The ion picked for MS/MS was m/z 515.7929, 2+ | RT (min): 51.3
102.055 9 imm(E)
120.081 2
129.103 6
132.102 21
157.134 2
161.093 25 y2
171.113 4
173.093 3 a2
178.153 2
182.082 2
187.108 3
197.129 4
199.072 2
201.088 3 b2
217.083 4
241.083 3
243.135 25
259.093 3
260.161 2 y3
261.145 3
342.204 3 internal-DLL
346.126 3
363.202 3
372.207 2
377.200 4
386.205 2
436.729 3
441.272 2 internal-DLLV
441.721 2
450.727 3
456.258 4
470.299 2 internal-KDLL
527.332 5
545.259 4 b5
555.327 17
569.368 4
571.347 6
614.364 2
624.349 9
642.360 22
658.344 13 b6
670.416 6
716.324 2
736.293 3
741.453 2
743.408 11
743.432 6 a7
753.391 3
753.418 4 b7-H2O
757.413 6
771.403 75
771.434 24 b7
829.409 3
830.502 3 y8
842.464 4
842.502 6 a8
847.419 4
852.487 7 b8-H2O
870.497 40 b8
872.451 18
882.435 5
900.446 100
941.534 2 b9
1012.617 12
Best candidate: AETKDLLVAA
Estimated confidence: 99%
Elemental formula: C45H79N11O16 | Calculated mass: 1029.5706 Da | Precursor mass error: +0.6 ppm | Matched intensity: 27% | Cleavages seen: 6 of 9 | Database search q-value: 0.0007 | Protein: Protein ELYS (AHCTF1, Q8WYP5) | Position in protein: 1383-1392 | Observed mass: 1029.571 Da
Likely interfering peptide: ALRDVSEEL (2+), giving y1 (132.102); y2 (261.145); b4 (456.258); b5 (555.327); b6 (642.360); b7 (771.403); y7 (847.419); b8 (900.446)

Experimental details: Species: Homo sapiens. Sample details: strain: HCT116; material: colon cancer cells. The peptides were measured without protease digestion. Instrument = Orbitrap Fusion Lumos.